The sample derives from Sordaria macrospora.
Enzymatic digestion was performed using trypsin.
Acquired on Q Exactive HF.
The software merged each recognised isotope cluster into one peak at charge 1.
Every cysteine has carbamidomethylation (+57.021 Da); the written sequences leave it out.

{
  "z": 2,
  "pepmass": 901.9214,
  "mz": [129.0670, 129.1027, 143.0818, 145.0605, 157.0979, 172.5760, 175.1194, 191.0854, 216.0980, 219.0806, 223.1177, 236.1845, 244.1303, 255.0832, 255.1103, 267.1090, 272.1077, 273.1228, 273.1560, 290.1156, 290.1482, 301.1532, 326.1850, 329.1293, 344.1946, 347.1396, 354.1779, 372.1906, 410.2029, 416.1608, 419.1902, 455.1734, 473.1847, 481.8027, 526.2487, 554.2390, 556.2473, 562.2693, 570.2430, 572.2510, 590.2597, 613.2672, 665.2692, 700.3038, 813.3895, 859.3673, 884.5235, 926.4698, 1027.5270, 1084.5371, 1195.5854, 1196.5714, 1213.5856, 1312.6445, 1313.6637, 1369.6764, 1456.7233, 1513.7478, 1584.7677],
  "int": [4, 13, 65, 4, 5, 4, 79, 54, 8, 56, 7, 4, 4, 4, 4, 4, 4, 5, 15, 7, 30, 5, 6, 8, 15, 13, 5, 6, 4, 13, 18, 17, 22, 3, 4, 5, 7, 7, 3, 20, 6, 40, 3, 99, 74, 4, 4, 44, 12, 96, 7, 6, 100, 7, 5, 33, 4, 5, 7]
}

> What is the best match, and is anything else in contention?
SMAGSGVEGTIISGHEDR [99%]

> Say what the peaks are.
AG internal: 129.0670
GV-CO internal: 129.1027
GS internal: 145.0605
GV internal: 157.0979
y1: 175.1194
a2: 191.0854
AGS internal: 216.0980
b2: 219.0806
SGV internal: 244.1303
HE internal: 267.1090
b3-H2O: 272.1077
y2-NH3: 273.1228
b3: 290.1156
y2: 290.1482
GSGV internal: 301.1532
b4-H2O: 329.1293
b4: 347.1396
b5-H2O: 416.1608
y3: 419.1902
b6-H2O: 473.1847
y4: 556.2473
a7: 562.2693
b7-H2O: 572.2510
b7: 590.2597
y5: 613.2672
y6: 700.3038
y7: 813.3895
b10-H2O: 859.3673
y8: 926.4698
y9: 1027.5270
y10: 1084.5371
y11-H2O: 1195.5854
y11-NH3: 1196.5714
y11: 1213.5856
y12: 1312.6445
y13: 1369.6764
y14: 1456.7233
y15: 1513.7478
y16: 1584.7677

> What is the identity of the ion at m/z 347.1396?
It is b4 at m/z 347.1396: the first 4 residues (SMAG), charge 1+.